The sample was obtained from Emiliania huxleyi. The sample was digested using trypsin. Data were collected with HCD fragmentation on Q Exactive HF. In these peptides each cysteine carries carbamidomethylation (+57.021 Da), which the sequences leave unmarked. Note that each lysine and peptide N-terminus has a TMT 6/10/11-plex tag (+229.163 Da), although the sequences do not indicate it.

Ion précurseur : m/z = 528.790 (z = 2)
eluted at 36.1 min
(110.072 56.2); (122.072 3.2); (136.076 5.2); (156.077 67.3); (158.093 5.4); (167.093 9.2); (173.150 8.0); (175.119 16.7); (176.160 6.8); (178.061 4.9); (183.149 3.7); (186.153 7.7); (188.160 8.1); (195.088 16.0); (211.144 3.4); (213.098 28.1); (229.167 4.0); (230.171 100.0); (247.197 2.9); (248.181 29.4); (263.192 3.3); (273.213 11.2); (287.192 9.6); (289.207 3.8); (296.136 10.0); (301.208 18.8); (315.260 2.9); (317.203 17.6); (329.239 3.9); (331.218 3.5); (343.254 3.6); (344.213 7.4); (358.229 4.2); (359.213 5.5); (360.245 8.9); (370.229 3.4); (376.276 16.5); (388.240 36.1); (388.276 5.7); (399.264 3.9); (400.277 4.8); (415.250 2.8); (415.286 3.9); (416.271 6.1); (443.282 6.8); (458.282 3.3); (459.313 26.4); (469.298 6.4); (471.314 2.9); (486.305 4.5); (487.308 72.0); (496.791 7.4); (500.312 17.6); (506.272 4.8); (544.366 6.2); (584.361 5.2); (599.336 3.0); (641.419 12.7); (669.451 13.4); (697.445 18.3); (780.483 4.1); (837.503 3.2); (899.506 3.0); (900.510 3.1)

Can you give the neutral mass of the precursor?
Neutral mass: 1055.565 Da; formula: (m/z − 1.00728) × 2.

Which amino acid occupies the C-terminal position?
That is histidine (H).

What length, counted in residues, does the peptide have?
Length: 8 residues.

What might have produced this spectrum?
GTVPLM[Oxidation]GH 0.99

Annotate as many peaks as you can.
{"immonium H": 110.072, "y1": 156.077, "internal PL-28": 183.149, "y2-18": 195.088, "internal PL": 211.144, "y2": 213.098, "tag ion": 230.171, "b1": 287.192, "y3-64": 296.136, "a2": 360.245, "b2-18": 370.229, "b2": 388.240, "a3": 459.313, "b3-18": 469.298, "b3": 487.308, "prec-64^2": 496.791, "y5-64": 506.272, "b4": 584.361, "a5": 669.451, "b5": 697.445, "b6-64": 780.483, "b7-64": 837.503}

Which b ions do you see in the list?
b1, b2, b3, b4 and b5.

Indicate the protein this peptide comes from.
Uncharacterized protein (EMIHUDRAFT_445300, R1E1Y4), residues 174 to 181; the same sequence is also encoded elsewhere (other genes: 1).